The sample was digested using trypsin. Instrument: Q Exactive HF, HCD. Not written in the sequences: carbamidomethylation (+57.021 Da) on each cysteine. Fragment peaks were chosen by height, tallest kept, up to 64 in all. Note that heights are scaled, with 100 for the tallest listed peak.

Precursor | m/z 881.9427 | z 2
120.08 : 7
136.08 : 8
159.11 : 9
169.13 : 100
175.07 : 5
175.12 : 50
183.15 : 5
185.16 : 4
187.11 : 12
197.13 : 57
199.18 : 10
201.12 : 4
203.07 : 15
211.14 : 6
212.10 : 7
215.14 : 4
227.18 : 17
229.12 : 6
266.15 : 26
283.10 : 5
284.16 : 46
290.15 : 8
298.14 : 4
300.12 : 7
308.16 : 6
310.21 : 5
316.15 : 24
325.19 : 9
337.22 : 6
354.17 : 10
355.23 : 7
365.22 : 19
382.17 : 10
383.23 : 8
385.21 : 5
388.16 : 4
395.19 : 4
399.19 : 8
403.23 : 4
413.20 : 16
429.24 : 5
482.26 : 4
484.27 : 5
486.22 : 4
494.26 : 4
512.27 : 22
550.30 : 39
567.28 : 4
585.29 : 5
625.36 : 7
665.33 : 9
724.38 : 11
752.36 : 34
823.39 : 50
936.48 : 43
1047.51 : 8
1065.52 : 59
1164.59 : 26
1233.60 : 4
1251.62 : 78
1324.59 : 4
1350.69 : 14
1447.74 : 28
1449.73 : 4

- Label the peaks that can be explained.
  120.08 = imm F | 159.11 = internal VS-CO | 169.13 = internal PV-CO | 175.07 = a2 | 175.12 = y1 | 183.15 = internal IP-CO | 187.11 = internal VS | 197.13 = internal PV | 201.12 = internal DI-CO | 203.07 = b2 | 211.14 = internal IP | 229.12 = internal DI | 266.15 = internal PVS-H2O | 284.16 = internal PVS | 290.15 = y2 | 298.14 = b3-H2O | 310.21 = internal IPV | 316.15 = b3 | 383.23 = internal PVSV | 385.21 = a4 | 395.19 = b4-H2O | 403.23 = y3 | 413.20 = b4 | 429.24 = internal SVEL | 484.27 = a5 | 494.26 = b5-H2O | 512.27 = b5 | 550.30 = y4 | 625.36 = internal PVSVEL | 665.33 = y5 | 724.38 = y13++ | 752.36 = y6 | 823.39 = y7 | 936.48 = y8 | 1047.51 = y9-H2O | 1065.52 = y9 | 1164.59 = y10 | 1251.62 = y11 | 1350.69 = y12 | 1447.74 = y13

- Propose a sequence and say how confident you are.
  SDIPVSVELASDFLDR
Posterior probability: 0.99

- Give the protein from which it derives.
  Glutamine--fructose-6-phosphate aminotransferase [isomerizing] (GFA1, P14742), residues 423 to 438.

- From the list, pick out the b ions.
  b2, b3, b4 and b5.